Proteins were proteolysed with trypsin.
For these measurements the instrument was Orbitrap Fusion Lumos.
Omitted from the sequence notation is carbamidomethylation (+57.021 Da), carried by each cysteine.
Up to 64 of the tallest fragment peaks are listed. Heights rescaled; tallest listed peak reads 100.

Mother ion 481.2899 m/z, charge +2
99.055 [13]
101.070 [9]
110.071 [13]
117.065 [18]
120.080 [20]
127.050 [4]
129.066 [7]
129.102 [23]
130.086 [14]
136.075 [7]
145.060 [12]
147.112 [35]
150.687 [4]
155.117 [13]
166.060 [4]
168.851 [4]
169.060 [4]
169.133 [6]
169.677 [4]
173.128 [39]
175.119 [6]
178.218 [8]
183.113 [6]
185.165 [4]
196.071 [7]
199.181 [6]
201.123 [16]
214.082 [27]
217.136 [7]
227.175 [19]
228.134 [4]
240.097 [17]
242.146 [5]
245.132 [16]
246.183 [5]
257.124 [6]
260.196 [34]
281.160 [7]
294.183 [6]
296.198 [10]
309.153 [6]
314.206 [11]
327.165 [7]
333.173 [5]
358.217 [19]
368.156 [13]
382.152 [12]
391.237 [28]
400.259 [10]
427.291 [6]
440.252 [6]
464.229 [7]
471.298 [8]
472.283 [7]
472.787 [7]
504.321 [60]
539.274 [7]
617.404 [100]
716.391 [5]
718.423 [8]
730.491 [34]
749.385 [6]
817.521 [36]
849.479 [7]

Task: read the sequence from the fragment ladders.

Precursor m/z 481.2899 at 2+ works out to 960.565 Da neutral mass.

We read the y series from the C-terminus, starting from water plus a proton (19.018):
y1 147.112: +128.094 = K
y2 260.196: +113.084 = L/I
y3 391.237: +131.041 = M
y4 504.321: +113.084 = L/I
y5 617.404: +113.083 = L/I
y6 730.491: +113.087 = L/I
y7 817.521: +87.030 = S
Step from the last y ion to MH+: 144.05 = tentatively G + S, order unknown

The steps fix <144.05>SLLLMLK, where a mass stands for residues that they leave open. L is written for L/I.

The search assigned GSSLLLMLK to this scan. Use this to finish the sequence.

Gap 144.05 -> GS (144.053)
The peptide's calculated mass is 960.568 Da.

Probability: 99%
Explained peaks:
a2	117.07
b2-H2O	127.05
y1-H2O	129.10
y1-NH3	130.09
b2	145.06
y1	147.11
int. SL-CO	173.13
int. SL-H2O	183.11
int. LL-CO	199.18
int. SL	201.12
b3-H2O	214.08
int. LM-CO	217.14
int. LL	227.18
int. LM	245.13
y2	260.20
int. SLL-H2O	296.20
int. SLL	314.21
b4-H2O	327.17
int. LLM	358.22
y3	391.24
y7-H2O²⁺	400.26
int. SLLL	427.29
b5-H2O	440.25
int. LLLM	471.30
prec-H2O²⁺	472.28
prec-H2O²⁺+i	472.79
y4	504.32
y5	617.40
y6	730.49
y7	817.52